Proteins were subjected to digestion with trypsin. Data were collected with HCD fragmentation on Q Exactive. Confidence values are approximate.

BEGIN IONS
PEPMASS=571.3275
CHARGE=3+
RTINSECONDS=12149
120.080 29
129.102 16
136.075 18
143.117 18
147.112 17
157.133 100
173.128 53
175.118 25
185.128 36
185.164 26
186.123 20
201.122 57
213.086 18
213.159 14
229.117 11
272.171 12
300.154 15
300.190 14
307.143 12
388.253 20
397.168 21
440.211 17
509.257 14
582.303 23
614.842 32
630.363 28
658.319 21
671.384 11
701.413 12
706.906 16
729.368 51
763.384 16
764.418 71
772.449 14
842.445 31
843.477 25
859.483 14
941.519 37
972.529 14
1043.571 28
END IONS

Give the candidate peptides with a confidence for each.
ALDAIK(cam)AEAAEAIAGLK (prob. 0.90)

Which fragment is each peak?
147.11 = y1 | 388.25 = y4 | 701.41 = y7 | 772.45 = y8 | 843.48 = y9 | 972.53 = y10 | 1043.57 = y11 | 614.84 = y12(2+) | 671.38 = y13(2+) | 706.91 = y14(2+) | 764.42 = y15(2+) | 185.13 = b2 | 300.15 = b3 | 129.10 = y1-H2O | 300.19 = y3-NH3 | 157.13 = a2 | 201.12 = int. LD-CO | 229.12 = int. LD

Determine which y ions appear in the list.
y1, y4, y7, y8, y9, y10, y11, y12, y13, y14 and y15.

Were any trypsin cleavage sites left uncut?
No, none.